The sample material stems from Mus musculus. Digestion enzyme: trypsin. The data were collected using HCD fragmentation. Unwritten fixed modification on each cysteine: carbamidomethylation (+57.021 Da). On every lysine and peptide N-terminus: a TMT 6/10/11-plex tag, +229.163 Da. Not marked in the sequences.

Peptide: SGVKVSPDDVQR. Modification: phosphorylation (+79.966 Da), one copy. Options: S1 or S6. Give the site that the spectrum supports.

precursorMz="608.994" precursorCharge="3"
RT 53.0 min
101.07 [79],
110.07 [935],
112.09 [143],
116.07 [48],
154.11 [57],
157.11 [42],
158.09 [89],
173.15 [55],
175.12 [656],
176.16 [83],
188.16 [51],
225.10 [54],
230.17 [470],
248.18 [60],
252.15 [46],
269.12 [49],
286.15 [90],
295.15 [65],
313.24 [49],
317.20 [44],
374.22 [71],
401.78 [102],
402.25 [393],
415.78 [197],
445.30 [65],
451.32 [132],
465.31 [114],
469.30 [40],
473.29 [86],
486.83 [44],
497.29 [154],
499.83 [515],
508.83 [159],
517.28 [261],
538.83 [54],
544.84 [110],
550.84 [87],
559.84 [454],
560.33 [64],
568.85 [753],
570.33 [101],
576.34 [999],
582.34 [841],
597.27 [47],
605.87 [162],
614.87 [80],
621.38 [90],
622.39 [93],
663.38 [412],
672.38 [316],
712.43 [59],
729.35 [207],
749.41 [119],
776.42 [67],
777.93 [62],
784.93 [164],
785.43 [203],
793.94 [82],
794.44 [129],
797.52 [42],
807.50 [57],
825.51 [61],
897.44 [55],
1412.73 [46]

b4++ at 415.78, b5++ at 465.31 and b3+ at 473.29 can be explained by S6 but not by S1. The site is S6, that is, SGVKVS(+79.97)PDDVQR.

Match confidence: 99%
Fragment assignments:
prec-H3PO4+++: 576.34
y1+: 175.12
b6-H3PO4++: 499.83
tag ion: 230.17
b9-H3PO4++: 663.38
y3+: 402.25
y4+: 517.28
y6+: 729.35
b4++: 415.78
b8-H3PO4++: 605.87
Imm-R-NH3: 112.09
b5++: 465.31
y2-NH3+: 286.15
y1-NH3+: 158.09
b3+: 473.29
Imm-Q: 101.07
b2+: 374.22
a3+: 445.30
y8-H3PO4+: 897.44
b1+: 317.20
y1-H2O+: 157.11